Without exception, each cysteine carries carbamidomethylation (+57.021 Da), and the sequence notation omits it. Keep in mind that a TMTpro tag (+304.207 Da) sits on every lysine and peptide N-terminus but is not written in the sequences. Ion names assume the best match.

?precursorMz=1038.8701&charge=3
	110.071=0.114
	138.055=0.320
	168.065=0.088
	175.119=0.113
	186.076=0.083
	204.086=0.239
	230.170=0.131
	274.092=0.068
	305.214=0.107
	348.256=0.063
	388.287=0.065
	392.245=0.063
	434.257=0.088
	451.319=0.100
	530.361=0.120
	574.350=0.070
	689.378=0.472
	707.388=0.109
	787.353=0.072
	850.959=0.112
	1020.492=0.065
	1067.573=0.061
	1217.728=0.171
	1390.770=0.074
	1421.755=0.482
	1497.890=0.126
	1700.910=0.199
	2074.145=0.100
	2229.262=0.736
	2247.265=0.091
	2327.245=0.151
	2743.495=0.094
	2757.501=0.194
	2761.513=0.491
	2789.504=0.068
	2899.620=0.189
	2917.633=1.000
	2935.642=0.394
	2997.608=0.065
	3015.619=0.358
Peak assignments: 175.119 -> y1, 1421.755 -> y10, 392.245 -> b1, 787.353 -> b4, 707.388 -> b7 2+, 1700.910 -> y13-H3PO4, 850.959 -> y13-H3PO4 2+, 574.350 -> b3-H3PO4, 689.378 -> b4-H3PO4, 305.214 -> cleaved tag
Top candidate: SLS[+79.9663]DPKPLS[+79.9663]PTAEESAKER
P(correct): 0.85
PTMs: phosphorylation on S3 and phosphorylation on S9 | Molecular formula: C110[13C]21H221N27[15N]6O48P2 | Matched intensity: 23% | Cleavages seen: 5 of 18 | Protein match: Protein bassoon (Bsn, O88778) | Protein positions: 2843-2861 | Protein's organism: Rattus norvegicus | Neutral mass: 3113.588 Da | Residues whose order the peaks leave open: L2-D4, P5-P7, L8-S9, P10-E18

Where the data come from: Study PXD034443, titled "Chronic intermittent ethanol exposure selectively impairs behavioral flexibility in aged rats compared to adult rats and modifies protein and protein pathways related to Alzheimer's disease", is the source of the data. The specimen is from Rattus norvegicus. The sample: material: hippocampus; time: aged (70 weeks old at start); extract: phosphopeptide enrichment; tmt mix: ethanol gavage and water gavage rats; fraction: 5. Proteins were subjected to digestion with trypsin. What were the spectra measured on? Q Exactive HF.